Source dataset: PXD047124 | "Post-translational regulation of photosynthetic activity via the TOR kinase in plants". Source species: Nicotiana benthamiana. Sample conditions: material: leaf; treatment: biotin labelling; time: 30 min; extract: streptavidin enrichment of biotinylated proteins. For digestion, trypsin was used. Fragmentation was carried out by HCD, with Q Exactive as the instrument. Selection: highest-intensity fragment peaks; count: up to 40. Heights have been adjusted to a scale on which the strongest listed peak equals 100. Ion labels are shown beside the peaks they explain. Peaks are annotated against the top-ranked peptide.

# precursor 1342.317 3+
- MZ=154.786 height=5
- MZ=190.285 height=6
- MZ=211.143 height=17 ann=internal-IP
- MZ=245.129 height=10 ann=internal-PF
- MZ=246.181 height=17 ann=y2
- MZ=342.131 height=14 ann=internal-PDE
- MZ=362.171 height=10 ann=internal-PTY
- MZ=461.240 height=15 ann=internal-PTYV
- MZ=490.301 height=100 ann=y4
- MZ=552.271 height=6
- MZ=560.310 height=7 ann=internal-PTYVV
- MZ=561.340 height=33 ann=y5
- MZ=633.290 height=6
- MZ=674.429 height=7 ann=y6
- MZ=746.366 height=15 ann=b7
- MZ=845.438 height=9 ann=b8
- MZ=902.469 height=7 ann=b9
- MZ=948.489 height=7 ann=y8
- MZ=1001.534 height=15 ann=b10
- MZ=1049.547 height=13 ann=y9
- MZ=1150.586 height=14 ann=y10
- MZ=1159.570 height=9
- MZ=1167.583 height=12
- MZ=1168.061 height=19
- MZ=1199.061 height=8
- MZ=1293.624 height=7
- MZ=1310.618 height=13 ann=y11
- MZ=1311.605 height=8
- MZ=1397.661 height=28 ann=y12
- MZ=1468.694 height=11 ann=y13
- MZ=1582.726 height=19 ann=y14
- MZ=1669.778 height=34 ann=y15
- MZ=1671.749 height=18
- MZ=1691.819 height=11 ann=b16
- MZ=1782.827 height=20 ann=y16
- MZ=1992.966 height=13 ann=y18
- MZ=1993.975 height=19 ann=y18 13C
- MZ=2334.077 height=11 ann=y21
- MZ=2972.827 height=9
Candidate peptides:
1. GDIPTYVVGVNADLYNPDEPIISNASC(cam)TTNC(cam)LAPFVK, probability 0.99
Monoisotopic mass: 4023.9234 Da; Measured neutral mass: 4023.929 Da